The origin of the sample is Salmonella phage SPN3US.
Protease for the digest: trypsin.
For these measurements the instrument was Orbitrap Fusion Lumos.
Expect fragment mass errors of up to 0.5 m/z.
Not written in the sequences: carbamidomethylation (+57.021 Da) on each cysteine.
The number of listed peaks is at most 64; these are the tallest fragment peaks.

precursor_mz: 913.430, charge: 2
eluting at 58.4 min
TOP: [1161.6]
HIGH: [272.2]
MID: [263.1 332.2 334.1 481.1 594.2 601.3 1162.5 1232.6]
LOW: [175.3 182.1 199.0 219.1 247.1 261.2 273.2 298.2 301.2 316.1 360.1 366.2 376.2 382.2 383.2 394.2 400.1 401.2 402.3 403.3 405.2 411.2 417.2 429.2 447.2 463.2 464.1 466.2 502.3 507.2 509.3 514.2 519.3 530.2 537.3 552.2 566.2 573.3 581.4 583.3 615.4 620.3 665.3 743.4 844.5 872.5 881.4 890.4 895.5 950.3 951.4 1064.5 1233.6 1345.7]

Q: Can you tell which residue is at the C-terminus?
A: R (arginine).

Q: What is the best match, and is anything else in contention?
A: DM(ox)AM(ox)LAPGYTQTLEPR (firm, 99%)

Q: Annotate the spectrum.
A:
* 175.3 = y1
* 263.1 = b2
* 272.2 = y2
* 316.1 = b3-H2O
* 334.1 = b3
* 401.2 = y3
* 402.3 = y3 iso1
* 463.2 = b4-H2O
* 481.1 = b4
* 514.2 = y4
* 566.2 = a5
* 581.4 = y10²⁺
* 594.2 = b5
* 615.4 = y5
* 665.3 = b6
* 743.4 = y6
* 844.5 = y7
* 1064.5 = y9
* 1161.6 = y10
* 1162.5 = y10 iso1
* 1232.6 = y11
* 1233.6 = y11 iso1
* 1345.7 = y12